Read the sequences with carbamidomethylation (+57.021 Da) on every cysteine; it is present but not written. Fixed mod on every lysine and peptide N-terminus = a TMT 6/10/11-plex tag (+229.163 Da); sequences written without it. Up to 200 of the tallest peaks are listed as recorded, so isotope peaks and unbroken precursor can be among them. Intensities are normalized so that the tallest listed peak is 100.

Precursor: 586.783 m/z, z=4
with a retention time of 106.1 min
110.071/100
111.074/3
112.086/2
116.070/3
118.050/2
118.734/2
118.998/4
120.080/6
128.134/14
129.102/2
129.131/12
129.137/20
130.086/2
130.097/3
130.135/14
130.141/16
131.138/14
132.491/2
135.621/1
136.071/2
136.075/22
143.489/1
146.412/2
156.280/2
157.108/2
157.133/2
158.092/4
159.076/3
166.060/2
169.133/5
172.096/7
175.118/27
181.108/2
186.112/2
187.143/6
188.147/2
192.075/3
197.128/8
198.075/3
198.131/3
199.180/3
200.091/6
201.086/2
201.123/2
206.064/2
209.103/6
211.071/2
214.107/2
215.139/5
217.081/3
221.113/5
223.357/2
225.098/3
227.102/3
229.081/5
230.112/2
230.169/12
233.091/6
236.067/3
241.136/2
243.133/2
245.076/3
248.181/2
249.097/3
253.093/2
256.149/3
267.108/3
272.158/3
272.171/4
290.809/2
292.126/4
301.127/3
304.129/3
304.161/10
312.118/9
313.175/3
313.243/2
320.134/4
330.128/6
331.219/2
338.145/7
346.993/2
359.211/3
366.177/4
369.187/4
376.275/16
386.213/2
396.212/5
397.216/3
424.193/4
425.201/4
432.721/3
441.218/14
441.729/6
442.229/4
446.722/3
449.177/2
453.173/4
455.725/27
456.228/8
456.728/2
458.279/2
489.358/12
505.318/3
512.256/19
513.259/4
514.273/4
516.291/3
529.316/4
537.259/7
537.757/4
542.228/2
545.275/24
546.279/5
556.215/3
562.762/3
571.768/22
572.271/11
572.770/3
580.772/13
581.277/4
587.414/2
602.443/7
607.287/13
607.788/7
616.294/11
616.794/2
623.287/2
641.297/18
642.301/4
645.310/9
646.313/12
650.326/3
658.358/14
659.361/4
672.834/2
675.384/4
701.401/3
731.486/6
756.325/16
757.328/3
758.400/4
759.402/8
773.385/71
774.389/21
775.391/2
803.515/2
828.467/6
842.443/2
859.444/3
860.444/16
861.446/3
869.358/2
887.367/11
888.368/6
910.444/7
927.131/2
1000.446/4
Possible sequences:
* EADLDHYSAIIMDEAHER, 0.99
Formula: C97[13C]4H155N26[15N]O35S
Monoisotopic mass: 2343.1004 Da
Matched intensity: 68%
Bond coverage: 16 of 17
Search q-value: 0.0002
Residues the ladder does not order: A2-D3
Labelled peaks: imm. H 110.07, b5+ 773.39, y1+ 175.12, b6++ 455.73, b3+ 545.28, b8-H2O++ 571.77, imm. Y 136.08, b5+ iso1 774.39, reporter ion 129.14, y4+ 512.26, y5+ 641.30, reporter ion 130.14, y6+ 756.33, y3+ 441.22, b4+ 658.36, reporter ion 130.14, reporter ion 131.14, reporter ion 128.13, b8++ 580.77, b9-H2O++ 607.29, cleaved tag 230.17, reporter ion 129.13, b9++ 616.29, b8-H2O++ iso1 572.27, y7+ 887.37, y2+ 304.16, b6++ iso1 456.23, b6+ 910.44, b7++ 537.26, internal-EAH 338.15, b9-H2O++ iso1 607.79, internal-AH 209.10, y7+ iso1 888.37, b3+ iso1 546.28, y3++ 221.11, y5+ iso1 642.30, y4+ iso1 513.26, y8+ 1000.45, y1-NH3+ 158.09, b7++ iso1 537.76, b4+ iso1 659.36, y3-NH3+ 424.19, internal-LDH 366.18, internal-DEAH 453.17, b8++ iso1 581.28, internal-EAH-H2O 320.13, internal-SA 159.08, b1+ 359.21, internal-HE-H2O 249.10, y6+ iso1 757.33, internal-HY 301.13, internal-HE 267.11, internal-DE-CO 217.08, internal-DH-CO 225.10, imm. H iso1 111.07, internal-SAI 272.16, b6-H2O++ 446.72, b8-H2O++ iso2 572.77, internal-DE 245.08, b5+ iso2 775.39, y7-H2O+ 869.36, b9++ iso1 616.79, a1+ 331.22, internal-AH-CO 181.11, b6++ iso2 456.73, internal-DH 253.09, y5-H2O+ 623.29, b10++ 672.83, y1-H2O+ 157.11, internal-EA 201.09, imm. R-NH3 112.09

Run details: The sample is from Homo sapiens. The sample: strain: KKU-100; material: biliary tract cancer cells; extract: whole proteome. The digest was prepared with trypsin. The mass spectrometer was Q Exactive.